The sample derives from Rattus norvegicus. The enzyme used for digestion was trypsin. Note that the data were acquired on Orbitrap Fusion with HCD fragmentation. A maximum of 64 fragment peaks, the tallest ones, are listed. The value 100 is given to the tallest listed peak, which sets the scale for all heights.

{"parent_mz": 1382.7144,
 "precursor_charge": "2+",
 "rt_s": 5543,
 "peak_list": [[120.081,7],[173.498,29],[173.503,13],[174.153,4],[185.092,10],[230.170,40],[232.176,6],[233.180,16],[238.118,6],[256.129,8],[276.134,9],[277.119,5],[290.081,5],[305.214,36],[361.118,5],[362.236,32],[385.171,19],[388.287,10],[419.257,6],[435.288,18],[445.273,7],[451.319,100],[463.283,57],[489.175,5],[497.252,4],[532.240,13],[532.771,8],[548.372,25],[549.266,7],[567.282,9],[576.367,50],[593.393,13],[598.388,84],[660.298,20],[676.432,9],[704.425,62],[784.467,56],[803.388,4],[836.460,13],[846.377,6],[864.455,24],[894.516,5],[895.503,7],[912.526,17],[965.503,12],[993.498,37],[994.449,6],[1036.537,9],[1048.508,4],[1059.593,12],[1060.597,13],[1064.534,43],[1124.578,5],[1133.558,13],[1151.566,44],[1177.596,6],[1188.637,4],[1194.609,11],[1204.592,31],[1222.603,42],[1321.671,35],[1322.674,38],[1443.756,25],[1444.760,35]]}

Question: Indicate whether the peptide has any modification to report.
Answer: Yes, the peptide has a TMTpro tag on the N-terminus, carbamidomethylation on C5 and a TMTpro tag on K19.

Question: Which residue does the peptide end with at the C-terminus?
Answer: It is lysine (K).

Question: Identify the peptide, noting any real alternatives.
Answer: [+304.2071]-GTLQC[+57.0215]EASAVPSAEFQWFK[+304.2071] [99%]

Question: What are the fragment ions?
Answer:
- F immonium, 120.081
- PS internal, 185.092
- PSA-H2O internal, 238.118
- PSA internal, 256.129
- FQ internal, 276.134
- EF internal, 277.119
- C[+57.0215]E internal, 290.081
- cleaved tag, 305.214
- C[+57.0215]EA internal, 361.118
- b1+, 362.236
- PSAE internal, 385.171
- a2+, 435.288
- b2-H2O+, 445.273
- y1+, 451.319
- b2+, 463.283
- QC[+57.0215]EA internal, 489.175
- PSAEF internal, 532.240
- a3+, 548.372
- b3+, 576.367
- y2+, 598.388
- PSAEFQ internal, 660.298
- a4+, 676.432
- b4+, 704.425
- y3+, 784.467
- a5+, 836.460
- b5+, 864.455
- y4-H2O+, 894.516
- y4-NH3+, 895.503
- y4+, 912.526
- a6+, 965.503
- b6+, 993.498
- a7+, 1036.537
- y5+, 1059.593
- y5+ isotope, 1060.597
- b7+, 1064.534
- b8-H2O+, 1133.558
- b8+, 1151.566
- y6+, 1188.637
- a9+, 1194.609
- b9-H2O+, 1204.592
- b9+, 1222.603
- b10+, 1321.671
- b10+ isotope, 1322.674
- y9+, 1443.756
- y9+ isotope, 1444.760